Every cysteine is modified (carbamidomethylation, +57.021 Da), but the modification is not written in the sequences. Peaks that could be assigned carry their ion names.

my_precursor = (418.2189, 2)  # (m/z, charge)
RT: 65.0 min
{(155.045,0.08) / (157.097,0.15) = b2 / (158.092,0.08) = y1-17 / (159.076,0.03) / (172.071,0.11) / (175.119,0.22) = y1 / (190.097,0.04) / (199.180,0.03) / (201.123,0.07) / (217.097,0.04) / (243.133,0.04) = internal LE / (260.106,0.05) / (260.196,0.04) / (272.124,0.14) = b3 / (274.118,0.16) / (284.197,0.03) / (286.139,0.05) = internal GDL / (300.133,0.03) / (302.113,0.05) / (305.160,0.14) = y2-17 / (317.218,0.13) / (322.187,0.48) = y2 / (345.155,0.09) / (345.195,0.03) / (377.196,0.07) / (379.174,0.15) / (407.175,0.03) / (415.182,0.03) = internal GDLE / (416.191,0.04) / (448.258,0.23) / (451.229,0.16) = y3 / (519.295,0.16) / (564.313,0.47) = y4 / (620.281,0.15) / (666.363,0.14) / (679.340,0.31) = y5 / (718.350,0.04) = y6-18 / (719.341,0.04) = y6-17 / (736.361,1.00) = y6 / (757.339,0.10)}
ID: VGDLEFR
ID confidence: secure, 99%
Competing matches: none found
Modifications: none
Monoisotopic mass: 834.4236 Da
Cleavages seen: 6 of 6
Protein's organism: Ruegeria pomeroyi
Residues the ladder does not order: none
Likely interfering peptide: GNFAMGIK (2+), giving 172.07 = b2 | 260.20 = y2 | 317.22 = y3 | 448.26 = y4 | 519.30 = y5 | 666.36 = y6

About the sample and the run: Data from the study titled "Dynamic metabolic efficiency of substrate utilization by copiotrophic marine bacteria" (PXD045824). The study's record names Alteromonas macleodii and Ruegeria pomeroyi DSS-3. The sample: strain: DSS-3; material: cells; medium: acetate. The digesting enzyme was trypsin. Run on Orbitrap Fusion.